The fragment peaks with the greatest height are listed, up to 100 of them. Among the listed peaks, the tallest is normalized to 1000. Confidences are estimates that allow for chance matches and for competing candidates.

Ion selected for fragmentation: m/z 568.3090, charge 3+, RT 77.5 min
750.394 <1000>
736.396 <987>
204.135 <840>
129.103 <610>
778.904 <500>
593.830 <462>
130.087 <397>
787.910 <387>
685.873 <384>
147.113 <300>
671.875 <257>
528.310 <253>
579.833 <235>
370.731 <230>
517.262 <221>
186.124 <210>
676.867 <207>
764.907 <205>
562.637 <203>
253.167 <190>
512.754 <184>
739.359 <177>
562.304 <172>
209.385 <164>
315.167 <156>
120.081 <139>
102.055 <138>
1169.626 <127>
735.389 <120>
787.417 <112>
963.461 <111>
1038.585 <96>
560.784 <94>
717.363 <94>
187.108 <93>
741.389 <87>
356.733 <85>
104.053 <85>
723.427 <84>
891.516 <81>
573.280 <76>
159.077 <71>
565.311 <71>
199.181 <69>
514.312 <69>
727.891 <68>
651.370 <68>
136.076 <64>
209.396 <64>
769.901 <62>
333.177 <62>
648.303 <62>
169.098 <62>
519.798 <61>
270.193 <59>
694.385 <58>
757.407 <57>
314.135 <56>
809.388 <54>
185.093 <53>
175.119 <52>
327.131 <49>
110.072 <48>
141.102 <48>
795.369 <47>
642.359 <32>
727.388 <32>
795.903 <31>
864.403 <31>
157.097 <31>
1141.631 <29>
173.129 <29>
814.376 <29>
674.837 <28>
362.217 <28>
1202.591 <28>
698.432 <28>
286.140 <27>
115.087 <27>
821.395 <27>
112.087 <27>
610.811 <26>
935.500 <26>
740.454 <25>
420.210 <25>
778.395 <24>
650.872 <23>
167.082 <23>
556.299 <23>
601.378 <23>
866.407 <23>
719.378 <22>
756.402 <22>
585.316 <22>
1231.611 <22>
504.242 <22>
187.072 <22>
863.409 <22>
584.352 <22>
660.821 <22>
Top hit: LRLSNRPAFMPSEGK, 0.50 or LRISNRPAFMPSEGK, 0.50
Leucine and isoleucine cannot be told apart here.
Measured neutral mass: 1701.905 Da
Explained peaks (best match):
102.06	immonium E
104.05	immonium M
112.09	immonium R-NH3
120.08	immonium F
129.10	y1-H2O
130.09	y1-NH3
141.10	int PA-CO
147.11	y1
157.10	int PS-CO
159.08	int EG-CO
167.08	int PS-H2O
169.10	int PA
185.09	int PS
186.12	y2-H2O
187.07	int EG
187.11	y2-NH3
204.14	y2
253.17	b2-NH3
270.19	b2
314.14	int PSE
315.17	y3-H2O
333.18	y3
362.22	b6-NH3²⁺
370.73	b6²⁺
420.21	y4
517.26	y5
519.80	b9-NH3²⁺
528.31	b9²⁺
562.30	precursor-H2O³⁺
562.64	precursor-NH3³⁺
584.35	b5
585.32	b10-NH3²⁺
593.83	b10²⁺
642.36	b11²⁺
648.30	y6
660.82	y12²⁺
676.87	b12-H2O²⁺
685.87	b12²⁺
717.36	y13²⁺
723.43	b6-NH3
740.45	b6
741.39	b13-H2O²⁺
750.39	b13²⁺
769.90	b14-H2O²⁺
778.90	b14²⁺
795.37	y7
866.41	y8
891.52	b8-NH3
963.46	y9
1038.59	b9-NH3
1169.63	b10-NH3

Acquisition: Biological source: Homo sapiens. Recorded for this sample: material: stimulated saliva; extract: LysC and trypsin digest; method: nano-LC C18 reversed phase, Q Exactive HF, top12 DDA HCD. Digest: trypsin. Peptide fragmentation: HCD.